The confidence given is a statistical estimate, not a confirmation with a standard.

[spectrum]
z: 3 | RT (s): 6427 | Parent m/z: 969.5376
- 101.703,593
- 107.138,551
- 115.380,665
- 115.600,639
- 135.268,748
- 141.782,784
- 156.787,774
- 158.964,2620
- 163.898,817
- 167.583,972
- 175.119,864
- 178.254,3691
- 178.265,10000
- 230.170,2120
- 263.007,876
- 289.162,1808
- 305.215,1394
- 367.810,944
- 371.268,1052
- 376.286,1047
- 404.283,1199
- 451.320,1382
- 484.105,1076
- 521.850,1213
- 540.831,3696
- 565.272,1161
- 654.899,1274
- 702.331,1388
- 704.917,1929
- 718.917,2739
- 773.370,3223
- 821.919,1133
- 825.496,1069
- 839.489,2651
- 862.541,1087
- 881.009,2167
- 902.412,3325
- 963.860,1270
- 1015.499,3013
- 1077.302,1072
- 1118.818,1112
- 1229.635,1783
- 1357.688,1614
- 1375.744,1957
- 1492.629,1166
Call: [TMTpro]-VEK[TMTpro]DLNELQTLIEAHFENR
Confidence: very strong
Modifications: a TMTpro tag on the N-terminus and a TMTpro tag on K3 | Chemical formula: C116[13C]14H210N30[15N]4O40 | Calculated mass: 2905.5795 Da | Mass error: +4.0 ppm | Explained intensity: 44% | Cleavages seen: 12 of 18 | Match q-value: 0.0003 | From protein: Troponin T, cardiac muscle (Tnnt2, P50752) | Species: Mus musculus | Measured neutral mass: 2905.591 Da | Order taken from the database: E2-D4, L5-E7, T10-L11, F16-E17
Assigned peaks:
| m/z | ion |
|---|---|
| 540.831 | b4²⁺ |
| 902.412 | y7 |
| 773.370 | y6 |
| 1015.499 | y8 |
| 718.917 | b7²⁺ |
| 839.489 | b9²⁺ |
| 881.009 | b10-H2O²⁺ |
| 289.162 | y2 |
| 1229.635 | y10 |
| 1357.688 | y11 |
| 305.215 | whole tag |
| 702.331 | y5 |
| 963.860 | precursor-NH3³⁺ |
| 404.283 | b1 |
| 565.272 | y4 |
| 376.286 | a1 |
| 175.119 | y1 |

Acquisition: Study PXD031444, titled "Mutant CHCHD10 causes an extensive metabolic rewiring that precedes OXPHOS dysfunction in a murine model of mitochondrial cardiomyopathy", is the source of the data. Species of origin: Mus musculus. The proteins had been digested by trypsin. Acquisition: HCD on Orbitrap Fusion Lumos.